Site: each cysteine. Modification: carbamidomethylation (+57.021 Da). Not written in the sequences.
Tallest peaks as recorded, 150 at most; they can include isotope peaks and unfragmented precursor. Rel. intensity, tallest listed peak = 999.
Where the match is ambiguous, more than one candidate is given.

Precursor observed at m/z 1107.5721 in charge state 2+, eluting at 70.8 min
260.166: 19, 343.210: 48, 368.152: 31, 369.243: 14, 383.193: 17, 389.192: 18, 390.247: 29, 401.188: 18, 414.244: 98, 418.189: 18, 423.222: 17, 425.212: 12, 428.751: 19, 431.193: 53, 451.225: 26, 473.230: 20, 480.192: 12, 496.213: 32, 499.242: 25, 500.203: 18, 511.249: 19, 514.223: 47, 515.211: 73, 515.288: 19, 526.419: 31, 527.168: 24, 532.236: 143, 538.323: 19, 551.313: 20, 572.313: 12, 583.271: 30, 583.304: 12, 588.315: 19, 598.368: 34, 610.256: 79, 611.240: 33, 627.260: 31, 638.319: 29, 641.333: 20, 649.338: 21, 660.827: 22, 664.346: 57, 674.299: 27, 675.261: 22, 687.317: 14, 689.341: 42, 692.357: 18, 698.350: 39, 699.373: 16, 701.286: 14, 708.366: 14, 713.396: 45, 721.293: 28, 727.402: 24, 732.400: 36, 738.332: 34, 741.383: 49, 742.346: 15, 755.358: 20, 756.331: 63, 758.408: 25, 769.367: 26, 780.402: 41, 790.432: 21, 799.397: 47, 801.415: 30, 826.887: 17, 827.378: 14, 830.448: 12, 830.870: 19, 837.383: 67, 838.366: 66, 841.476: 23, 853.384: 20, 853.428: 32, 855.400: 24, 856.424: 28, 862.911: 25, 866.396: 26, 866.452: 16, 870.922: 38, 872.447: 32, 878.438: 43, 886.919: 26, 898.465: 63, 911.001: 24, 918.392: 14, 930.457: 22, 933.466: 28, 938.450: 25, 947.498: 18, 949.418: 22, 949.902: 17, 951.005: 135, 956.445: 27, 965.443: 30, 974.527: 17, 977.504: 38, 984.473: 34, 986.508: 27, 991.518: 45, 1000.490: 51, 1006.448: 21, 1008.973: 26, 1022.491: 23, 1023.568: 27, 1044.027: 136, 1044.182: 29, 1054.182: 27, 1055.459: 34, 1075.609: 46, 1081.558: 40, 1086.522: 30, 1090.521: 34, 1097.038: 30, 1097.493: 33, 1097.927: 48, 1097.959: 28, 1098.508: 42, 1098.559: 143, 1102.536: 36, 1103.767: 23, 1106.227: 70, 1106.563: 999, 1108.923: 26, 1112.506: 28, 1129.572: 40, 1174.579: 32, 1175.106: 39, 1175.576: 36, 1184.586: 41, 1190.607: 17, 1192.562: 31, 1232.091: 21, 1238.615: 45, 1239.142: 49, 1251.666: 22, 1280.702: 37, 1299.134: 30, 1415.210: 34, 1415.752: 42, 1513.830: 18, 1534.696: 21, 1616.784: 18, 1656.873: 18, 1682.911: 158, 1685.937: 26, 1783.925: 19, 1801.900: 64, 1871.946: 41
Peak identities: 343.21 y3 +PAR, 414.24 y4 +A, 598.37 y6 +AI, 713.40 y7 +D, 1415.75 y13, 1682.91 y16 +PAV, 431.19 b5, 532.24 b6 +T, 799.40 b9 +PAV, 898.47 b10 +V, 1616.78 b16, 1871.95 b19 +AIA, 699.37 y13-H2O^2+, 514.22 b6-H2O, 515.21 b6-NH3, 1098.56 precursor-H2O^2+
Rank 1: SASNATPAVVFIDDLDAIAPAR
ID confidence: 90%
PTMs: none; Elemental formula: C97H156N26O33; Calculated mass: 2213.1328 Da; Mass error: -1.4 ppm; Share of listed intensity explained: 18%; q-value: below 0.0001; Measured neutral mass: 2213.130 Da; Residues the ladder does not order: S1-A5, P7-V9, F11-L15, A17-I18, P20-R22

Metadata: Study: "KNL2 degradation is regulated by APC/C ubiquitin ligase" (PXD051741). Material from Arabidopsis thaliana was analysed. Recorded for this sample: extract: IgG bead affinity purification, in-gel tryptic digest. Protease used: trypsin. Instrument of acquisition: maXis.